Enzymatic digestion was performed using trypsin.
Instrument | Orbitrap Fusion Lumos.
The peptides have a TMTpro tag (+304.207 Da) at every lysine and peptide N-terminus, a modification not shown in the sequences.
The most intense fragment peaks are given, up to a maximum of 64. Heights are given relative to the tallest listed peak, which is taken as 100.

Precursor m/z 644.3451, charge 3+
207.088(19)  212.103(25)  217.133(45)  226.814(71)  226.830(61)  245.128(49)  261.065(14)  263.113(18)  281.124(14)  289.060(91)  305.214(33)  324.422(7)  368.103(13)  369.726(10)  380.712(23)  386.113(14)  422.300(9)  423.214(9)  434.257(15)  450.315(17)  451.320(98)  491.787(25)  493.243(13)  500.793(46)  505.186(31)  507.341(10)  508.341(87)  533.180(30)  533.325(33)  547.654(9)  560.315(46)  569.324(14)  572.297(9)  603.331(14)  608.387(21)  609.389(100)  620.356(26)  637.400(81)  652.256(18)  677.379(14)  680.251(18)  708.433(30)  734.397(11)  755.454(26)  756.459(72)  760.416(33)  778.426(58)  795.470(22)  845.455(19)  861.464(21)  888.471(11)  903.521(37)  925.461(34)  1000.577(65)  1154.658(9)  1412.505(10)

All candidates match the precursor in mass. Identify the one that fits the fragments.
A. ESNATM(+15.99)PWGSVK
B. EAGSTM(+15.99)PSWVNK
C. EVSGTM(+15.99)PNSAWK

Answer: C, EVSGTM(+15.99)PNSAWK.

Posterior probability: 99%
Peak labels: 305.214 intact tag | 434.257 b1+ | 451.320 y1+ | 533.325 b2+ | 620.356 b3+ | 637.400 y2+ | 677.379 b4+ | 708.433 y3+ | 760.416 b5-H2O+ | 778.426 b5+ | 795.470 y4+ | 861.464 b6-CH4SO+ | 925.461 b6+